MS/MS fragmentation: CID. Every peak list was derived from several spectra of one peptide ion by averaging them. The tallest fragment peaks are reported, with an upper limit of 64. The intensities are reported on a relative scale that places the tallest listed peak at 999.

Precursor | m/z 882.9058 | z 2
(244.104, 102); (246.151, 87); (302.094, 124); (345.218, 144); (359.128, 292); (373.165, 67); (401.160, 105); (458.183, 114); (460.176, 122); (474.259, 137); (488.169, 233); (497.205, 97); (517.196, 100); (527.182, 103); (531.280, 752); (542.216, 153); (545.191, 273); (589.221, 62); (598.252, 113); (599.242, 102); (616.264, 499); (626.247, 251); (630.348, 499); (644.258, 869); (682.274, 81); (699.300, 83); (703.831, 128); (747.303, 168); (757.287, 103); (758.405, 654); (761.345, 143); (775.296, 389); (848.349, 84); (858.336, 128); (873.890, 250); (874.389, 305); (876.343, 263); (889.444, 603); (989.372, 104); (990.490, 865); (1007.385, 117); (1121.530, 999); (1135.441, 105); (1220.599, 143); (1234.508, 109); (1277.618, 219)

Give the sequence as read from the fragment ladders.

Precursor m/z 882.9058 at 2+ works out to 1763.797 Da neutral mass.

The y ladder begins at 19.018 (water plus a proton) and is read from the C-terminus:
y2 246.151: +227.133 = a gap that could be A + R, or L/I + N, or Q + V
y3 345.218: +99.067 = V
y4 474.259: +129.041 = E
y5 531.280: +57.021 = G
y6 630.348: +99.068 = V
y7 758.405: +128.057 = Q
y8 889.444: +131.039 = M
y9 990.490: +101.046 = T
y10 1121.530: +131.040 = M
y11 1220.599: +99.069 = V
y12 1277.618: +57.019 = G
From the final y ion to the full peptide (MH+): 487.19 = residues left unassigned

Reading from the N-terminal end, the b series starts at a proton (1.007):
b2 244.104: +243.097 = a gap that could be D + Q, or E + N, or G + W
b3 359.128: +115.024 = D
b4 488.169: +129.041 = E
b5 545.191: +57.022 = G
b6 644.258: +99.067 = V
b7 775.296: +131.038 = M
b8 876.343: +101.047 = T
b9 1007.385: +131.042 = M
b10 1135.441: +128.056 = Q
b11 1234.508: +99.067 = V

Together the steps give [gap 243.097]DEGVMTMQVGEV[gap 227.133], with each open stretch written as its mass.

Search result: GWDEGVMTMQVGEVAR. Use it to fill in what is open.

243.097 = GW (calculated 243.101)
227.133 = AR (calculated 227.138)
Peptide mass: 1763.797 Da (calculated).

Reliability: 99%
Peak labels: {"b2": 244.10, "y2": 246.15, "int DEG": 302.09, "y3": 345.22, "b3": 359.13, "int DEGV": 401.16, "a4": 460.18, "y4": 474.26, "b4": 488.17, "a5": 517.20, "b5-H2O": 527.18, "y5": 531.28, "b5": 545.19, "a6": 616.26, "b6-H2O": 626.25, "y6": 630.35, "b6": 644.26, "y13^2": 703.83, "a7": 747.30, "b7-H2O": 757.29, "y7": 758.41, "y14^2": 761.35, "b7": 775.30, "a8": 848.35, "b8-H2O": 858.34, "parent-H2O^2": 873.89, "parent-NH3^2": 874.39, "b8": 876.34, "y8": 889.44, "b9-H2O": 989.37, "y9": 990.49, "b9": 1007.39, "y10": 1121.53, "b10": 1135.44, "y11": 1220.60, "b11": 1234.51, "y12": 1277.62}